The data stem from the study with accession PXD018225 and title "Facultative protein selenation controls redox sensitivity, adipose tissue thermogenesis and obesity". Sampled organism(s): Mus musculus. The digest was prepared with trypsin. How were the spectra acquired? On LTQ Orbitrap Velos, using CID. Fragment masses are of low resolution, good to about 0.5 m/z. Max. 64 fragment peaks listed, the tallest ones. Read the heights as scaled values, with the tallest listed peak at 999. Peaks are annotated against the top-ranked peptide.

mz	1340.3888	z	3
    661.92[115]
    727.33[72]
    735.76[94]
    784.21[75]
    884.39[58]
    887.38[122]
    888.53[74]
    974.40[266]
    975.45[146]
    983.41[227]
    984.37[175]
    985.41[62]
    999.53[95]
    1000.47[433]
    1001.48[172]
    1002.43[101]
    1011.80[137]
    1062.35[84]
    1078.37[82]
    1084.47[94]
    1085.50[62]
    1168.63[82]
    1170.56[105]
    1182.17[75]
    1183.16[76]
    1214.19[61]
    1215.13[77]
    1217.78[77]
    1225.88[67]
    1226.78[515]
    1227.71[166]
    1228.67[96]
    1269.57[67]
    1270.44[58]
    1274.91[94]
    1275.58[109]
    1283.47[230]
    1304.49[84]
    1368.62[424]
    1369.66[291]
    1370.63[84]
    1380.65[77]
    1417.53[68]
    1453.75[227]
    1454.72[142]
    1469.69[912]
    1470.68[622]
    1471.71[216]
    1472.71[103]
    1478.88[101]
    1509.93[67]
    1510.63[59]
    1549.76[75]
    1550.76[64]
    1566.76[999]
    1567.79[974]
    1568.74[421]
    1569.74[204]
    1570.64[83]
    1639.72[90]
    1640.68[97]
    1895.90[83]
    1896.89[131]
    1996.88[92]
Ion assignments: y9 974.40, y11 +PV 1170.56, y13 +PT 1368.62, y14 +T 1469.69, y14(2+) 735.76, y15 +V 1568.74, y16 +A 1639.72, y20(2+) 1011.80, y21(2+) +T 1062.35, y24(2+) +PTM 1226.78, y25(2+) +L 1283.47, y30(2+) 1509.93, b7 887.38, b8 +I 1000.47, b10 +PA 1168.63, b11 +T 1269.57, b13 +AL 1453.75, b13(2+) 727.33, b14 +L 1566.76, b17 +PTM 1895.90, b18 +T 1996.88, b24(2+) 1275.58, y24-H2O(2+) 1217.78, b8-NH3 983.41, b14-NH3 1549.76, b7 13C 888.53, y9 13C 975.45, b8-NH3 13C 984.37, b8 13C 1001.48, b11 13C 1270.44, y13 13C 1369.66, b13 13C 1454.72, y14 13C 1470.68, b14 13C 1567.79, y15 13C 1569.74, y16 13C 1640.68
Peptide: [+229.1629]-AMQAAGQIPATALLPTMTPDGLAVTPTPVPVVGSQMTR as its M+1 isotope (0.85)
Chemical formula: C173[13C]4H298N45[15N]O53S3 | Theoretical neutral mass: 4017.1304 Da | Species: Mus musculus | Precursor neutral mass: 4018.145 Da (M+1 peak)